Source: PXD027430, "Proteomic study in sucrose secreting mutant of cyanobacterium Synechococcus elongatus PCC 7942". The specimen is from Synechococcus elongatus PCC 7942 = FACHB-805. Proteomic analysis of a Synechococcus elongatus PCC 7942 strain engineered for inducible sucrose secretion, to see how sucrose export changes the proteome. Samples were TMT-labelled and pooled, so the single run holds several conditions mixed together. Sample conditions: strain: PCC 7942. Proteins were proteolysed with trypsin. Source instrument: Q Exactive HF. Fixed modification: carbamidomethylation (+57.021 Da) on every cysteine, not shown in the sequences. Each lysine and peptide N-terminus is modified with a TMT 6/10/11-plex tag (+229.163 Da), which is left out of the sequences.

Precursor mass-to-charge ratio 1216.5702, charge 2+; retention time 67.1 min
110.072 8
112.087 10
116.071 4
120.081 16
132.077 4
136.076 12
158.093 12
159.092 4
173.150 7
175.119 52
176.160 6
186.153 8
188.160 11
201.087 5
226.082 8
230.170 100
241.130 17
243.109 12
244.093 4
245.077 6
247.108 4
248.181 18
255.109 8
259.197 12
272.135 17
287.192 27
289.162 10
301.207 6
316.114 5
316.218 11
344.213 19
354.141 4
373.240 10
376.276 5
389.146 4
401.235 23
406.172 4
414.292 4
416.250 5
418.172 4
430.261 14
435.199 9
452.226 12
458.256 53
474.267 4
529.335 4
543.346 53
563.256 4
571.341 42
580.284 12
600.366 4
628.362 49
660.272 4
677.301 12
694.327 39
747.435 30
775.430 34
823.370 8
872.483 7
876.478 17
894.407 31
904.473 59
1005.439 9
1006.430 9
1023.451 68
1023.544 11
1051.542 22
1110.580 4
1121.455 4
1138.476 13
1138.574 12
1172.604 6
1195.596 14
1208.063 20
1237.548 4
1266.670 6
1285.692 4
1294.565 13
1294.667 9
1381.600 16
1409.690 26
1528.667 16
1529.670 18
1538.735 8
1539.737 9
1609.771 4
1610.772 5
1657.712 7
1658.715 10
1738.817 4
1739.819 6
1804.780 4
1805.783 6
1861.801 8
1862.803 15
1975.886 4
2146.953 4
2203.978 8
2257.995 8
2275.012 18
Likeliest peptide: GGGGLGFEFSGVDEAENQYNR [99%]
Mods: only the fixed ones
Calculated monoisotopic mass: 2431.1243 Da
Bond coverage: 20 of 20
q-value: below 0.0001
Measured neutral mass: 2431.126 Da
Residues the ladder does not order: none
Annotation: cleaved tag at 230.17, y8 at 1023.45, b8 at 904.47, b4 at 458.26, a5 at 543.35, y1 at 175.12, b6 at 628.36, b5 at 571.34, y5 at 694.33, b7 at 775.43, y7 at 894.41, a7 at 747.44, b1 at 287.19, b13 at 1409.69, b3 at 401.24, b9 at 1051.54, prec-NH3²⁺ at 1208.06, b2 at 344.21, y13 iso1 at 1529.67, y2-NH3 at 272.14, a8 at 876.48, y12 at 1381.60, imm F at 120.08, y13 at 1528.67, y16 iso1 at 1862.80, b11 at 1195.60, a4 at 430.26, y11 at 1294.57, y9 at 1138.48, y1-NH3 at 158.09, y5-NH3 at 677.30, b10 at 1138.57, y3 at 452.23, a1 at 259.20, y4 at 580.28, internal NQ at 243.11, imm Y at 136.08, a2 at 316.22, a9 at 1023.54, imm R-NH3 at 112.09, y2 at 289.16, a3 at 373.24, y14 iso1 at 1658.72, y8-NH3 at 1006.43, b14 iso1 at 1539.74, y8-H2O at 1005.44, y3-NH3 at 435.20, b12 at 1294.67, internal EN-H2O at 226.08, y6 at 823.37, y16 at 1861.80, b14 at 1538.74, y14 at 1657.71, a12 at 1266.67, internal DE at 245.08, y15 iso1 at 1805.78, b16 iso1 at 1739.82, internal EA at 201.09, b15 iso1 at 1610.77, internal DEA at 316.11, internal NQY at 406.17, b16 at 1738.82, y10 at 1237.55, b15 at 1609.77, a10 at 1110.58, a6 at 600.37, y9-NH3 at 1121.46, internal EN at 244.09, y4-NH3 at 563.26, y15 at 1804.78